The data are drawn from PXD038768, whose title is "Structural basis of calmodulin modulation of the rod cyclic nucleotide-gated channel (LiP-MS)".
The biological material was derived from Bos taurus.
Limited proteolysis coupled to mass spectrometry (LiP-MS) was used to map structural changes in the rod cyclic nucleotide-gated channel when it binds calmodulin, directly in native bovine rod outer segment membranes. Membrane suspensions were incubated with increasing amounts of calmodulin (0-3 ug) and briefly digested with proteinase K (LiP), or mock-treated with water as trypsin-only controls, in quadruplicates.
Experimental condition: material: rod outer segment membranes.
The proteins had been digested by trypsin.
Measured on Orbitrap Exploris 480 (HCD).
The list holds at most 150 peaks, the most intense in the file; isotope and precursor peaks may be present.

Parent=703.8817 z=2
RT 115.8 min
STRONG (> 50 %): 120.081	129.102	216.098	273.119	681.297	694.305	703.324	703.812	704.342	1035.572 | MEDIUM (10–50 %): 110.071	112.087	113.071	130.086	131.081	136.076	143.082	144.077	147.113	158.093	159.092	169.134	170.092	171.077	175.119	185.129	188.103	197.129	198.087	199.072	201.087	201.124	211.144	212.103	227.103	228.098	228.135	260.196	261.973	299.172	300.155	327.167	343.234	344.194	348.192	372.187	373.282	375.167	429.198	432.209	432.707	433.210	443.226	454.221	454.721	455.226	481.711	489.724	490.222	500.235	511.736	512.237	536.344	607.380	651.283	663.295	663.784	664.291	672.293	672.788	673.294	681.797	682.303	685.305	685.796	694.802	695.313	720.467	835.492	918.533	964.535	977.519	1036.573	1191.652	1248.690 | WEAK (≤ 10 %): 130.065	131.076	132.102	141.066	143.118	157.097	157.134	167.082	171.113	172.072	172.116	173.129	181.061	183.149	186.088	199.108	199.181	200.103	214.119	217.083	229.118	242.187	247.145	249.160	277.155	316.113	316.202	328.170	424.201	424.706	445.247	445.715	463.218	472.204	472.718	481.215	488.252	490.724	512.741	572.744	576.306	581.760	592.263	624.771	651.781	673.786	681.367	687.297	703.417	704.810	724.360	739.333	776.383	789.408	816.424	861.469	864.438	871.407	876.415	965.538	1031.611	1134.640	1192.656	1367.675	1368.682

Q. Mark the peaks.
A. 1035.572 y(9), 216.098 b(2), 273.119 b(3), 129.102 y(1)-H2O, 131.081 a(1), 136.076 imm. Y, 147.113 y(1), 372.187 b(4), 1248.690 y(12), 260.196 y(2), 1191.652 y(11), 964.535 y(8), 536.344 y(4), 1036.573 y(9) isotope, 835.492 y(7), 344.194 a(4), 130.086 y(1)-NH3, 373.282 y(3), 607.380 y(5), 198.087 b(2)-H2O, 188.103 a(2), 443.226 b(5), 348.192 IAY internal, 228.135 GVA internal, 300.155 VAE internal, 720.467 y(6), 429.198 AEDI internal, 965.538 y(8) isotope, 687.297 b(7), 316.113 AED internal, 1134.640 y(10), 463.218 DIAY internal, 1192.656 y(11) isotope, 214.119 GGV internal, 242.187 y(2)-H2O, 871.407 b(9)

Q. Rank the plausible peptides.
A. {"[+57.0215]-TGGVAEDIAYILK": "85%"}

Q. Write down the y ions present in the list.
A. y1, y2, y3, y4, y5, y6, y7, y8, y9, y10, y11 and y12.